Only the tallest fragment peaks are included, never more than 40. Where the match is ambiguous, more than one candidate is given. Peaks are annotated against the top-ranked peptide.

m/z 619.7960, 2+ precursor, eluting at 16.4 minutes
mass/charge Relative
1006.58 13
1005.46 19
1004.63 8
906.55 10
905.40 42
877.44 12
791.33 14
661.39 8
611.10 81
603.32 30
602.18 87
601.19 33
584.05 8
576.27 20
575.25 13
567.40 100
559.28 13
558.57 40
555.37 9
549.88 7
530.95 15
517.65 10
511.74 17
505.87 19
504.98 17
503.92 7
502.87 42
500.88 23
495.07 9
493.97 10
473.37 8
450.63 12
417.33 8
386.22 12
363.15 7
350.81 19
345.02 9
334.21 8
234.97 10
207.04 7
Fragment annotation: 207.04 [a(2)], 234.97 [b(2)], 334.21 [b(3)], 473.37 [y(4)-H2O], 502.87 [y(9)^2], 567.40 [b(10)^2], 575.25 [y(10)-H2O^2], 611.10 [precursor-H2O^2], 661.39 [b(6)], 791.33 [y(7)], 877.44 [b(8)], 905.40 [y(8)], 906.55 [y(8) 13C], 1004.63 [y(9)], 1005.46 [b(9)], 1006.58 [b(9) 13C]
Top hit: AYVNGRSEQQS, probability 99%
Modified residues: none; Chemical formula: C50H79N17O20; Precursor mass error: +7.0 ppm; Explained intensity: 47%; Bond coverage: 7 of 10; Protein: Integration host factor subunit alpha (ihfA, A0A1E7YR93); Protein positions: 89-99; Taxon: Acidithiobacillus caldus; Residues the ladder does not order: A1-Y2, G5-R6, S7-E8

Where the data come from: This one is from Acidithiobacillus caldus. Conditions of this sample: strain: DSM 8584; genome: GCF_000175575.2; setting: axenic continuous culture, 38 °C; medium: Mackintosh basal salt medium with 5 mM potassium tetrathionate, pH 2.0. The protease here was trypsin. Which instrument and fragmentation? LTQ Orbitrap Elite and CID. MS2 resolution: low (0.5 m/z tolerance).